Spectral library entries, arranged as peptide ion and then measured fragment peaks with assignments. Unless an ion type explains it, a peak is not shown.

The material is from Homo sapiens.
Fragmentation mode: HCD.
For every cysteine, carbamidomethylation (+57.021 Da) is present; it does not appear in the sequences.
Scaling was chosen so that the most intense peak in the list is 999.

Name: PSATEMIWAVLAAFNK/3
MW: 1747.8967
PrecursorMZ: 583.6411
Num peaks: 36
102.056 151 immonium E
104.053 189 immonium M
120.081 708 immonium F
129.103 396 y1-H2O+
130.087 155 y1-NH3+
143.118 152 int. AV-CO
147.113 265 y1+
157.134 152 int. LA-CO
159.092 999 immonium W
171.113 77 int. AV
185.129 140 int. LA
185.165 229 int. VL-CO
213.160 121 int. VL
219.113 55 int. AF
230.127 58 int. WA-CO
244.130 94 y2-NH3+
256.165 65 int. LAA
258.124 99 int. WA
261.156 265 y2+
284.197 61 int. AVL
357.178 66 b4+
408.226 146 y3+
468.209 70 b5-H2O+
479.263 210 y4+
486.218 200 b5+
550.299 346 y5+
599.249 73 b6-H2O+
617.261 275 b6+
663.384 350 y6+
712.334 57 b7-H2O+
730.342 283 b7+
762.452 222 y7+
833.488 168 y8+
916.420 74 b8+
987.465 98 b9+
1019.564 67 y9+
Reliability: 0.99